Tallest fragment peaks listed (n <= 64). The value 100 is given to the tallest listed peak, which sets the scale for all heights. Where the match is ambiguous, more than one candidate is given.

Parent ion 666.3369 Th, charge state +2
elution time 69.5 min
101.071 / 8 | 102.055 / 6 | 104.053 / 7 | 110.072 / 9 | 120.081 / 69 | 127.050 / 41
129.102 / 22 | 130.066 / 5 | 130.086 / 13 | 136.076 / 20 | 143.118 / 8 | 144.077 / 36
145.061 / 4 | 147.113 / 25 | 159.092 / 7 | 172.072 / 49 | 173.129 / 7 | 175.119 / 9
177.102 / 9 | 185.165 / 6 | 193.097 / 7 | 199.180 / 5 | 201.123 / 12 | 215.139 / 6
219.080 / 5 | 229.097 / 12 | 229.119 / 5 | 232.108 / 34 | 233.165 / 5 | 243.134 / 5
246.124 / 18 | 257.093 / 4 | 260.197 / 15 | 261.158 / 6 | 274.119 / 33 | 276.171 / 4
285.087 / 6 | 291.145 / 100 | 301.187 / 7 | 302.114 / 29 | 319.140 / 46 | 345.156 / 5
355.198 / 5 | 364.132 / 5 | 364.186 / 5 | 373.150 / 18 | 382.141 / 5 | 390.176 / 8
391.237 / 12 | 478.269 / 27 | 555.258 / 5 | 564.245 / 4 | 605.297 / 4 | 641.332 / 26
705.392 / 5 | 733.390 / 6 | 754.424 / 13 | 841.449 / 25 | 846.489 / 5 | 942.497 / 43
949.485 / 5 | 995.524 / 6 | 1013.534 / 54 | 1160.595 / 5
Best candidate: (+57.02)-NFATSLYSMIK
Match confidence: 75%
Annotation: {"104.053": "imm. M", "120.081": "imm. F", "129.102": "y1-H2O", "130.086": "y1-NH3", "136.076": "imm. Y", "144.077": "a1", "147.113": "y1", "172.072": "b1", "173.129": "internal SL-CO", "201.123": "internal SL", "219.080": "internal SM", "260.197": "y2", "291.145": "a2", "302.114": "b2-NH3", "319.140": "b2", "364.132": "internal YSM-H2O", "364.186": "internal SLY", "373.150": "b3-NH3", "382.141": "internal YSM", "390.176": "b3", "391.237": "y3", "478.269": "y4", "641.332": "y5", "754.424": "y6", "841.449": "y7", "942.497": "y8", "995.524": "y9-H2O", "1013.534": "y9", "1160.595": "y10"}

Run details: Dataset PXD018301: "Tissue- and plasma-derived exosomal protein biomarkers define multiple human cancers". Species listed for the study: Homo sapiens and Mus musculus. Recorded for this sample: strain: 4T1 (breast cancer cell line); material: exosomes from cell culture supernatant; extract: sequential ultracentrifugation, tryptic digest. Proteolytic enzyme: trypsin. Acquired with HCD fragmentation.